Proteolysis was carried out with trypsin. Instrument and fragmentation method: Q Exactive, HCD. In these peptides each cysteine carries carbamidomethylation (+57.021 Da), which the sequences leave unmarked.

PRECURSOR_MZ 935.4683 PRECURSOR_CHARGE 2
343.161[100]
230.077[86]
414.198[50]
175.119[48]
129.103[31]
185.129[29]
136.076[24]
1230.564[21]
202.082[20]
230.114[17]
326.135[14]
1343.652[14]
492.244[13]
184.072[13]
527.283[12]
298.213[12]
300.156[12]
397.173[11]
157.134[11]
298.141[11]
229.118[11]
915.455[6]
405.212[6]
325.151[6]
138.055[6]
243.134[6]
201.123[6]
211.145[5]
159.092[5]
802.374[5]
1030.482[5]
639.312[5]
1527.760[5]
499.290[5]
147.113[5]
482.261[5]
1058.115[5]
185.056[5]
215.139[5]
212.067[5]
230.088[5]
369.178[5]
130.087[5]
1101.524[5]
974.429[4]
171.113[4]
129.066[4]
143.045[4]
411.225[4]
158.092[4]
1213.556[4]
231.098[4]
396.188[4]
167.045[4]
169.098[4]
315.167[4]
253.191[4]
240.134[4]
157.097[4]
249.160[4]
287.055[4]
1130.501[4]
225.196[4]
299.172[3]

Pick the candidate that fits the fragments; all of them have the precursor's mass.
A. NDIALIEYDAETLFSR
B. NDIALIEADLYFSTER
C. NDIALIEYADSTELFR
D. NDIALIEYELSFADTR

B.

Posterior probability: 99%
Peak annotations: imm. Y 136.076 | int(IA-CO) 157.134 | y1-NH3 158.092 | y1 175.119 | int(IA) 185.129 | int(DI-CO) 201.123 | a2 202.082 | b2-H2O 212.067 | int(IE-CO) 215.139 | int(DI) 229.118 | b2 230.077 | int(TE) 231.098 | int(IE) 243.134 | int(IAL) 298.213 | int(DIA) 300.156 | a3 315.167 | b3-H2O 325.151 | b3-NH3 326.135 | b3 343.161 | b4-H2O 396.188 | b4-NH3 397.173 | y3 405.212 | b4 414.198 | y4 492.244 | a5 499.290 | b5 527.283 | y5 639.312 | y6 802.374 | y7 915.455 | y8 1030.482 | y9 1101.524 | y10 1230.564 | y11 1343.652 | y13 1527.760